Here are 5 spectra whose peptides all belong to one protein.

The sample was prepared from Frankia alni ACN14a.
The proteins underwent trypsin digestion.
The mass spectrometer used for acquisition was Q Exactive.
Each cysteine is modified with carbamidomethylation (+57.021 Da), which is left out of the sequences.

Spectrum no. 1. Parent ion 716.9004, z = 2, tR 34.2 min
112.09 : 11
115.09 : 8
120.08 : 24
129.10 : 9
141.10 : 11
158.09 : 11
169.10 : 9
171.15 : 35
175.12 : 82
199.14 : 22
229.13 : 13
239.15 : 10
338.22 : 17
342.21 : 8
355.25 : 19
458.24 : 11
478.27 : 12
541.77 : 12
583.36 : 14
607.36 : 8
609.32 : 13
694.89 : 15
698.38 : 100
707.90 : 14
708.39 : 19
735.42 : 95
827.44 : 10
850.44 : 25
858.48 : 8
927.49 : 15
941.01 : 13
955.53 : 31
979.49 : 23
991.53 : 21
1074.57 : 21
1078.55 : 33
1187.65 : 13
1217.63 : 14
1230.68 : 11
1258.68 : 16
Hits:
1. VVRVEDQTFLAR [0.99]
Annotated peaks:
* 175.12 = y1
* 607.36 = y5
* 735.42 = y6
* 850.44 = y7
* 979.49 = y8
* 1078.55 = y9
* 199.14 = b2
* 355.25 = b3
* 583.36 = b5
* 698.38 = b6
* 927.49 = b8
* 1074.57 = b9
* 1187.65 = b10
* 1258.68 = b11
* 158.09 = y1-NH3
* 229.13 = y2-NH3
* 342.21 = y3-NH3
* 1217.63 = y10-NH3
* 609.32 = y10-NH3 2+
* 338.22 = b3-NH3
* 171.15 = a2
* 1230.68 = a11
* 707.90 = precursor-H2O 2+
* 708.39 = precursor-NH3 2+
* 112.09 = imm R-NH3
* 120.08 = imm F

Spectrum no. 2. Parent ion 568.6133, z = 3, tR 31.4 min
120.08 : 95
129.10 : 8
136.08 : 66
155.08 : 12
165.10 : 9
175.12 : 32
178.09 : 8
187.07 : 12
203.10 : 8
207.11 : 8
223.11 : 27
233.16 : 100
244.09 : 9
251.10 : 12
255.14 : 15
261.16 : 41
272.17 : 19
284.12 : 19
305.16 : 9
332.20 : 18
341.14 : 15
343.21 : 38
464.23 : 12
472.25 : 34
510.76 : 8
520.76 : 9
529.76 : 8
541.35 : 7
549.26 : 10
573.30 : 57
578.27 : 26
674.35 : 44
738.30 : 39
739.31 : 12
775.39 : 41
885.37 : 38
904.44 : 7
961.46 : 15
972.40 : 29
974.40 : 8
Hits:
1. FIAAGEGPGETTTEAPR [0.99]
Annotated peaks:
* 175.12 = y1
* 272.17 = y2
* 343.21 = y3
* 472.25 = y4
* 573.30 = y5
* 674.35 = y6
* 775.39 = y7
* 904.44 = y8
* 961.46 = y9
* 529.76 = y10 2+
* 261.16 = b2
* 332.20 = b3
* 255.14 = y2-NH3
* 520.76 = y10-H2O 2+
* 549.26 = y11-H2O 2+
* 233.16 = a2
* 155.08 = int GP
* 187.07 = int GE
* 203.10 = int TT
* 244.09 = int GEG
* 284.12 = int EGP
* 341.14 = int GEGP
* 120.08 = imm F
Probably mixed in: YSFCNGMTR (2+, m/z 568.24): b2 251.10, y4 464.23, y5 578.27, y6 738.30, y7 885.37, y8 972.40

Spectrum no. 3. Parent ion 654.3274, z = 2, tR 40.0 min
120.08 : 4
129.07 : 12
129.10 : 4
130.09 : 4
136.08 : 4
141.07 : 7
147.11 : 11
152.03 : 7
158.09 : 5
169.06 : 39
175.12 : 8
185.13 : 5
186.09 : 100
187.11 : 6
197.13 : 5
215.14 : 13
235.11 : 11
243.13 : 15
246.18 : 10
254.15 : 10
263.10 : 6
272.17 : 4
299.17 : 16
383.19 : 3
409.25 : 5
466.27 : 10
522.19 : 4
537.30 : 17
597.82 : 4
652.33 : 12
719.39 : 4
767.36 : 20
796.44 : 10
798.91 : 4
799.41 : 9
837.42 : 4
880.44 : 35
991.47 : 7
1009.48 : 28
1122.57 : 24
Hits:
1. GQLELDDAGYVK [0.99]
Annotated peaks:
* 147.11 = y1
* 246.18 = y2
* 409.25 = y3
* 466.27 = y4
* 537.30 = y5
* 652.33 = y6
* 767.36 = y7
* 880.44 = y8
* 1009.48 = y9
* 1122.57 = y10
* 186.09 = b2
* 299.17 = b3
* 129.10 = y1-H2O
* 130.09 = y1-NH3
* 991.47 = y9-H2O
* 169.06 = b2-NH3
* 158.09 = a2
* 129.07 = int AG
* 215.14 = int LE-CO
* 243.13 = int LE
* 136.08 = imm Y

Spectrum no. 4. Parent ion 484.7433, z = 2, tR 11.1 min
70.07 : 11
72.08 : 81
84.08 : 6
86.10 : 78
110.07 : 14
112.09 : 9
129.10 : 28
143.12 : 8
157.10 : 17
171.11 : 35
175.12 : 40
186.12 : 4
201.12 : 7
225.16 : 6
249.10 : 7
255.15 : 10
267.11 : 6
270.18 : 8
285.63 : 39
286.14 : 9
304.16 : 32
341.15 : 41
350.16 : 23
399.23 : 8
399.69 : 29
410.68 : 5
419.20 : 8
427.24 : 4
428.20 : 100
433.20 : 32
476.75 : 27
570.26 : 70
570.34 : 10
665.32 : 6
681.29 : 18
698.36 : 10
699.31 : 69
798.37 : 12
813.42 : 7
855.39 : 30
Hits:
1. LGVEHEER [0.99]
Annotated peaks:
* 175.12 = y1
* 304.16 = y2
* 433.20 = y3
* 570.26 = y4
* 285.63 = y4 2+
* 699.31 = y5
* 350.16 = y5 2+
* 798.37 = y6
* 399.69 = y6 2+
* 855.39 = y7
* 428.20 = y7 2+
* 171.11 = b2
* 270.18 = b3
* 399.23 = b4
* 665.32 = b6
* 681.29 = y5-H2O
* 341.15 = y5-H2O 2+
* 419.20 = y7-H2O 2+
* 143.12 = a2
* 129.10 = int GV-CO
* 157.10 = int GV
* 249.10 = int EH-H2O
* 267.11 = int EH
* 286.14 = int GVE
* 72.08 = imm V
* 86.10 = imm L/I
* 110.07 = imm H
* 112.09 = imm R-NH3

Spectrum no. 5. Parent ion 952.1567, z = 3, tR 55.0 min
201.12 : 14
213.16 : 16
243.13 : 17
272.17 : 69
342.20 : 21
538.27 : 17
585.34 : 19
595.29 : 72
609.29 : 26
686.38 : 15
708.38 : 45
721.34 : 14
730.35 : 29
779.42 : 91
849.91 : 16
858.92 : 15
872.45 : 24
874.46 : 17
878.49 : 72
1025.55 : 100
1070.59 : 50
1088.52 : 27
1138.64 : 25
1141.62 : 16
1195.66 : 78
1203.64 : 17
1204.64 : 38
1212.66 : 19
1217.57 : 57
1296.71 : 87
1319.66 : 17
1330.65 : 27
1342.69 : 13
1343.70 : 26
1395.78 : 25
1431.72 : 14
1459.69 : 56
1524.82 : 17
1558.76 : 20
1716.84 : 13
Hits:
1. LRDTVTGETDELEVTGLFVAIGHEPR [0.99]
Annotated peaks:
* 272.17 = y2
* 538.27 = y4
* 595.29 = y5
* 708.38 = y6
* 779.42 = y7
* 878.49 = y8
* 1025.55 = y9
* 1138.64 = y10
* 1195.66 = y11
* 1296.71 = y12
* 1395.78 = y13
* 1524.82 = y14
* 585.34 = b5
* 686.38 = b6
* 872.45 = b8
* 1088.52 = b10
* 1217.57 = b11
* 609.29 = b11 2+
* 1330.65 = b12
* 1459.69 = b13
* 730.35 = b13 2+
* 1558.76 = b14
* 1716.84 = b16
* 858.92 = b16 2+
* 721.34 = b13-H2O 2+
* 849.91 = b16-H2O 2+
* 201.12 = int TV
* 243.13 = int EL
* 342.20 = int LEV

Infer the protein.
Thioredoxin reductase (trxB, Q0RAP6).

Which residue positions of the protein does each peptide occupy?
VVRVEDQTFLAR (92-103), LGVEHEER (116-123), LRDTVTGETDELEVTGLFVAIGHEPR (215-240), GQLELDDAGYVK (246-257), FIAAGEGPGETTTEAPR (301-317).

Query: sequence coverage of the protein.
They account for 75 of the protein's 326 residues (23%).